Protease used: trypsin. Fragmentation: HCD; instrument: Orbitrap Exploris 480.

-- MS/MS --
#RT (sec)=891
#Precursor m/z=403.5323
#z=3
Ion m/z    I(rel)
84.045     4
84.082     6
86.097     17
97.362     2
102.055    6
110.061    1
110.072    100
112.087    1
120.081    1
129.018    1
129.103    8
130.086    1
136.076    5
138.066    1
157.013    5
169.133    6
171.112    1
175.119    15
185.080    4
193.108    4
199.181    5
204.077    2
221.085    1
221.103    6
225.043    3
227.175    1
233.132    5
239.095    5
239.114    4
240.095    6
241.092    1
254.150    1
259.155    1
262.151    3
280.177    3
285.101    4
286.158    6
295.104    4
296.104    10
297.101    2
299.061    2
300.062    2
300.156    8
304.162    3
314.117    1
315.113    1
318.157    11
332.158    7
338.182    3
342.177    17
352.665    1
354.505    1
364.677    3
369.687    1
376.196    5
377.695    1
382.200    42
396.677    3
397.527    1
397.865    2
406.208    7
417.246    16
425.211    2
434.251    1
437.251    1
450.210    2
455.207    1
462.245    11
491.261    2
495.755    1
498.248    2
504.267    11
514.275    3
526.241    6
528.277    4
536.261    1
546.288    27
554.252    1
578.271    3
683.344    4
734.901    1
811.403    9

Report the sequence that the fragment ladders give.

The precursor is at m/z 403.5323, its charge is 3+, and its neutral mass is 1207.575 Da.

y ladder as read from the C-terminus, with water plus a proton (19.018) as the base:
y1 175.119: +156.101 = R
y2 304.162: +129.043 = E
y3 417.246: +113.084 = L/I
y4 546.288: +129.042 = E
y5 683.344: +137.056 = H
y(n) 811.403: +128.059 = a gap, perhaps Q, or A + G
Delta (MH+ - last y): 397.18 = an unresolved gap

b ladder from the N-terminus, baseline proton = 1.007:
b2 285.101: +284.094 = a gap, perhaps H + M(+15.99)
b4 455.207: +170.106 = a gap, perhaps A + V, or G + L/I
b5 526.241: +71.034 = A

Joining the ladders at b 285.101 and y 811.403: 113.09 = L/I
Joining the ladders at b 455.207 and y 811.403: 57.02 = G

Result: {284.094}LGAHELER, incomplete where a mass is shown. Any L could be I.

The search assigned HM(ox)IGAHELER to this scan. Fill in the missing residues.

Gap 284.094 -> HM(ox) (284.094)
The whole peptide comes to 1207.577 Da, against 1207.575 measured.

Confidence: firm
Peaks accounted for: [(84.045, "Imm-E-H2O"), (86.097, "Imm-L/I"), (102.055, "Imm-E"), (110.072, "Imm-H"), (112.087, "Imm-R-NH3"), (171.112, "int. IG"), (175.119, "y1"), (221.103, "b2-CH4SO"), (285.101, "b2"), (304.162, "y2"), (332.158, "b6++"), (342.177, "y5++"), (377.695, "y6++"), (382.200, "prec-CH4SO+++"), (396.677, "b7++"), (397.527, "prec-H2O+++"), (397.865, "prec-H2O+++ isotope"), (406.208, "y7++"), (417.246, "y3"), (455.207, "b4"), (462.245, "b5-CH4SO"), (498.248, "a5"), (504.267, "y9-CH4SO++"), (526.241, "b5"), (528.277, "y4-H2O"), (536.261, "y9++"), (546.288, "y4"), (683.344, "y5"), (811.403, "y7")]